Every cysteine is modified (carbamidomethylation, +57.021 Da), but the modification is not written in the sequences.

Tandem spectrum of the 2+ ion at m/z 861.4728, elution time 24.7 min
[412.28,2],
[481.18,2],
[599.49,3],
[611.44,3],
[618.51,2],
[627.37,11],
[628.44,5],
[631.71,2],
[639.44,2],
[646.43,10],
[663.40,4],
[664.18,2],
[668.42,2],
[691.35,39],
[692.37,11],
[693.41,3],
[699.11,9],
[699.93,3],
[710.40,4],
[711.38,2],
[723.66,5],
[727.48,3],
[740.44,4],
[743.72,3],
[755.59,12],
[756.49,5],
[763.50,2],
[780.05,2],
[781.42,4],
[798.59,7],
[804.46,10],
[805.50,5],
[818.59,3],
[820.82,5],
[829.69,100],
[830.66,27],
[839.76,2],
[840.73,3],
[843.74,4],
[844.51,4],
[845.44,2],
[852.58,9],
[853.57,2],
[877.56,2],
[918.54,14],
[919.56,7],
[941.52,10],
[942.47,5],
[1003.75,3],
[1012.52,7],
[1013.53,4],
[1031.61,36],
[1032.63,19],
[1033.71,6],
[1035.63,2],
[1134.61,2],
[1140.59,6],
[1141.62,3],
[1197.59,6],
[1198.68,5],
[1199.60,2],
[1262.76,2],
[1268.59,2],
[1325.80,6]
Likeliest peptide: VIIAGAGGAAHLPGM(ox)TAAK - 0.98
Modifications: oxidation on M15 | Elemental formula: C75H128N22O22S | Calculated monoisotopic mass: 1720.9294 Da | Intensity explained: 48% | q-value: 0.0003 | Measured neutral mass: 1720.931 Da | Order not shown by the fragments: V1-I2, P13-K19
Annotation:
[412.28,2] [unassigned],
[481.18,2] [unassigned],
[599.49,3] [unassigned],
[611.44,3] [a(8)],
[618.51,2] [unassigned],
[627.37,11] [unassigned],
[628.44,5] [unassigned],
[631.71,2] [unassigned],
[639.44,2] [b(8)],
[646.43,10] [unassigned],
[663.40,4] [y(15)++],
[664.18,2] [unassigned],
[668.42,2] [unassigned],
[691.35,39] [y(7)],
[692.37,11] [y(7) isotope],
[693.41,3] [unassigned],
[699.11,9] [y(16)++],
[699.93,3] [unassigned],
[710.40,4] [b(9)],
[711.38,2] [unassigned],
[723.66,5] [unassigned],
[727.48,3] [unassigned],
[740.44,4] [unassigned],
[743.72,3] [unassigned],
[755.59,12] [y(17)++],
[756.49,5] [unassigned],
[763.50,2] [b(10)-H2O],
[780.05,2] [unassigned],
[781.42,4] [b(10)],
[798.59,7] [unassigned],
[804.46,10] [y(8)],
[805.50,5] [y(8) isotope],
[818.59,3] [unassigned],
[820.82,5] [unassigned],
[829.69,100] [unassigned],
[830.66,27] [unassigned],
[839.76,2] [unassigned],
[840.73,3] [unassigned],
[843.74,4] [unassigned],
[844.51,4] [unassigned],
[845.44,2] [unassigned],
[852.58,9] [precursor-H2O++],
[853.57,2] [unassigned],
[877.56,2] [unassigned],
[918.54,14] [b(11)],
[919.56,7] [b(11) isotope],
[941.52,10] [y(9)],
[942.47,5] [y(9) isotope],
[1003.75,3] [unassigned],
[1012.52,7] [y(10)],
[1013.53,4] [unassigned],
[1031.61,36] [b(12)],
[1032.63,19] [b(12) isotope],
[1033.71,6] [unassigned],
[1035.63,2] [unassigned],
[1134.61,2] [unassigned],
[1140.59,6] [y(12)],
[1141.62,3] [y(12) isotope],
[1197.59,6] [y(13)],
[1198.68,5] [y(13) isotope],
[1199.60,2] [unassigned],
[1262.76,2] [unassigned],
[1268.59,2] [y(14)],
[1325.80,6] [y(15)]

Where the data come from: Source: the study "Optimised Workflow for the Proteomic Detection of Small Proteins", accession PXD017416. In terms of species, the sample is from Bacillus subtilis subsp. subtilis str. 168. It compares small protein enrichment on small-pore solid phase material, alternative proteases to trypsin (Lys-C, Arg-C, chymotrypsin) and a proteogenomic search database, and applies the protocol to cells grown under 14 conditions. Sample conditions: strain: 168 trp+; material: cells (intracellular proteins); extract: Lys-C digest; method: LTQ Orbitrap Elite, CID. Peptides were produced with trypsin as the protease. Method used for fragmentation: CID. Low-resolution MS/MS; allow 0.5 m/z on fragment masses.